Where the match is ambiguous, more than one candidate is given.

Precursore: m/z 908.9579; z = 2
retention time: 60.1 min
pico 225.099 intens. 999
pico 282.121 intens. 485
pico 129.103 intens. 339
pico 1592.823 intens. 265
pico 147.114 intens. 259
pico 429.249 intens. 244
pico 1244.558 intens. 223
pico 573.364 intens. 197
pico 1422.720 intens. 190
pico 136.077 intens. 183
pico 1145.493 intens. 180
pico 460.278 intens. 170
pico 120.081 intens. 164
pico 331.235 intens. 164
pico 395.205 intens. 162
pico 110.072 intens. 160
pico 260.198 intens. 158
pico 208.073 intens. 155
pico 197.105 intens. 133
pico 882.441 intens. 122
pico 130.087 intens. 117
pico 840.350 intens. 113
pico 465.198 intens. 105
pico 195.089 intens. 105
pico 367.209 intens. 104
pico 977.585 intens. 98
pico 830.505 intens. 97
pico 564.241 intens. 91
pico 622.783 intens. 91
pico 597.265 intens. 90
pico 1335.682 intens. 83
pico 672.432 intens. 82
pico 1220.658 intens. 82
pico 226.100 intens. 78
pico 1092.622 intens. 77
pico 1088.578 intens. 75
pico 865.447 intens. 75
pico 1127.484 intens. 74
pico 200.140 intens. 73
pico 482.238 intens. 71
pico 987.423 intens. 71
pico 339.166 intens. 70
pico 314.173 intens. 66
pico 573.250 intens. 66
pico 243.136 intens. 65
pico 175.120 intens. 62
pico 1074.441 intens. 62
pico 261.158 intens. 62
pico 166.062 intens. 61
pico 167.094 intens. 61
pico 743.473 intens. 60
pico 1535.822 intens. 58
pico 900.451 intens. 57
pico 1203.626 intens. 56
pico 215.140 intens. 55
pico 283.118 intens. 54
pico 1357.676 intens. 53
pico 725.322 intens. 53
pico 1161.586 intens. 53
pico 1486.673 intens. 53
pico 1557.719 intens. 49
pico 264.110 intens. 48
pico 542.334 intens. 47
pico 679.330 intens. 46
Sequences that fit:
* SHGLSDQDFSAVIEALK (confidence 99%)
Molecular formula: C79H125N21O28
Calculated monoisotopic mass: 1815.9003 Da
Mass error: +0.5 ppm
Matched intensity: 78%
Bonds covered: 16 of 16
Order not fixed by the main ion series: none
Peak annotations:
mz,ion
110.072,immonium H
120.081,immonium F
129.103,y1-H2O
130.087,y1-NH3
147.114,y1
167.094,HG-CO internal
195.089,HG internal
197.105,a2
215.140,IE-CO internal
225.099,b2
243.136,IE internal
260.198,y2
264.110,b3-H2O
282.121,b3
314.173,IEA internal
331.235,y3
367.209,a4
395.205,b4
460.278,y4
482.238,b5
564.241,b11-H2O 2+
573.250,b11 2+
573.364,y5
597.265,b6
622.783,b12 2+
672.432,y6
679.330,b13 2+
725.322,b7
743.473,y7
830.505,y8
840.350,b8
865.447,y16 2+
900.451,precursor-NH3 2+
987.423,b9
1127.484,b11-H2O
1145.493,b11
1203.626,y11-NH3
1220.658,y11
1244.558,b12
1335.682,y12
1422.720,y13
1486.673,b14
1557.719,b15
1592.823,y15

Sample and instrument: The proteins had been digested by trypsin. The data were collected using HCD fragmentation.